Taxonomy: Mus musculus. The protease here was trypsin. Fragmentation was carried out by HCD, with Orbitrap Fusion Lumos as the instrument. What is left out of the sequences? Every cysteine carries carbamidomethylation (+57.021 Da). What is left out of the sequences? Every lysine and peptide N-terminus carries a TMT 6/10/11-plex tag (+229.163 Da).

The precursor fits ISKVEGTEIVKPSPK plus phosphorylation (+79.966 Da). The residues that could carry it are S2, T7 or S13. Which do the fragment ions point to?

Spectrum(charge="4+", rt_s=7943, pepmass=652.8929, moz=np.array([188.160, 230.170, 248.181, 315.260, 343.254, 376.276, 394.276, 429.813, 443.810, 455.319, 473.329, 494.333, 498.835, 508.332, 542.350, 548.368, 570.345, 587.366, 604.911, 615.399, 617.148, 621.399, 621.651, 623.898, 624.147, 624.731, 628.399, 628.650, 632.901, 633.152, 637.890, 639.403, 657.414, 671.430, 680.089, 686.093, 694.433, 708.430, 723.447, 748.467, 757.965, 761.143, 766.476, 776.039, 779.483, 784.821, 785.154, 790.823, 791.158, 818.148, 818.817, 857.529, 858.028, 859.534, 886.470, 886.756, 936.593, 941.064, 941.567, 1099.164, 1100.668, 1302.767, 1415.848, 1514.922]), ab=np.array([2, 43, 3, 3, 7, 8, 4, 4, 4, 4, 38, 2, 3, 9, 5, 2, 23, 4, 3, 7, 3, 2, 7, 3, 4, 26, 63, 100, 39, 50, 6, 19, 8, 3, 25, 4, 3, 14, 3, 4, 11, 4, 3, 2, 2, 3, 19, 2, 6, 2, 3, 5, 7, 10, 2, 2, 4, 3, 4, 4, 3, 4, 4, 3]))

When tested against b(11)^3 at 624.731, b(9)^2 at 708.430 and b(10)^2 at 757.965, the placement at S13 holds and the placement at T7 does not. b(11)^3 at 624.731, b(9)^2 at 708.430 and b(10)^2 at 757.965 can be explained by S13 but not by S2. The site is S13, and the peptide is written ISKVEGTEIVKPS[Phospho]PK.

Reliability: 99%
Peak annotations: cleaved tag (230.170), a(1) (315.260), b(1) (343.254), y(1) (376.276), b(3)^2 (394.276), b(4)^2 (443.810), y(2)-H2O (455.319), y(2) (473.329), y(5)-H3PO4^2 (498.835), b(5)^2 (508.332), y(3)-H3PO4 (542.350), y(6)-H3PO4^2 (548.368), b(7)^2 (587.366), y(7)-H3PO4^2 (604.911), b(11)^3 (624.731), prec-H3PO4^4 (628.399), prec-H3PO4^4+i (628.650), y(4)-H3PO4 (639.403), b(9)^2 (708.430), y(10)-H3PO4^2 (748.467), b(10)^2 (757.965), b(11)^2 (936.593), b(8) (1302.767), b(9) (1415.848), b(10) (1514.922)